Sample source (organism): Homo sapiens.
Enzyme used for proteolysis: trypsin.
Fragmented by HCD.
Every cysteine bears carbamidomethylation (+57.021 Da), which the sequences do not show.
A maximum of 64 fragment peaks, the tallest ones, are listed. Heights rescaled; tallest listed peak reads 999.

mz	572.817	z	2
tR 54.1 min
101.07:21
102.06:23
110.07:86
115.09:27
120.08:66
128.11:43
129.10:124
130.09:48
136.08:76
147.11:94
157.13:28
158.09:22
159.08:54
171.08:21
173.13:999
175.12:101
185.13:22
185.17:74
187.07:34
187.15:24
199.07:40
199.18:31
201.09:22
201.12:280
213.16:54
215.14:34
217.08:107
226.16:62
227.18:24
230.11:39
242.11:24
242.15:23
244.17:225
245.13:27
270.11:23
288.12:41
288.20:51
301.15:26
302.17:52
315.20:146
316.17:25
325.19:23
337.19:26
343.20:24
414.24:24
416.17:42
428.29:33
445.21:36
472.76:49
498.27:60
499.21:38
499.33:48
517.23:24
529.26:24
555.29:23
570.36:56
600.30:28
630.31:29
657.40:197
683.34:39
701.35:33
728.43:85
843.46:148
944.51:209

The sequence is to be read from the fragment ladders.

Precursor record: m/z 572.817 | charge 2+ | neutral mass 1143.619 Da.

From the C-terminus, the y series, with water plus one proton (19.018) as its origin:
y1 147.11: +128.09 = K
y2 244.17: +97.06 = P
y3 315.20: +71.03 = A
y4 428.29: +113.09 = L/I
y5 499.33: +71.04 = A
y6 570.36: +71.03 = A
y7 657.40: +87.04 = S
y8 728.43: +71.03 = A
y9 843.46: +115.03 = a gap consistent with D
y10 944.51: +101.05 = T
Remaining mass between the last y ion and MH+: 200.12 = a gap consistent with L/I + S, or T + V

b-ion ladder, read starting at the N-terminus, from a single proton (1.007):
b2 201.12: +200.11 = a gap consistent with L/I + S, or T + V
b3 302.17: +101.05 = T

From these steps alone: <200.11>T<115.03>ASAALAPK. I and L are not distinguished.

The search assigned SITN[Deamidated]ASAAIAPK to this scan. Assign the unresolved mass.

200.11: SI, 200.116 by calculation
115.03: N[Deamidated], 115.027 by calculation
The whole peptide comes to 1143.614 Da, against 1143.619 measured.

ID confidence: very strong
Fragment annotation:
147.11	y1
244.17	y2
315.20	y3
428.29	y4
499.33	y5
570.36	y6
657.40	y7
728.43	y8
843.46	y9
944.51	y10
472.76	y10++
201.12	b2
302.17	b3
129.10	y1-H2O
130.09	y1-NH3
226.16	y2-H2O
173.13	a2
157.13	int. AI-CO
159.08	int. AS
185.13	int. AI
187.07	int. N[Deamidated]A
187.15	int. IT-CO
199.07	int. TN[Deamidated]-H2O
215.14	int. IT
217.08	int. TN[Deamidated]
230.11	int. ASA
270.11	int. TN[Deamidated]A-H2O
288.12	int. TN[Deamidated]A
301.15	int. ASAA
343.20	int. SAAI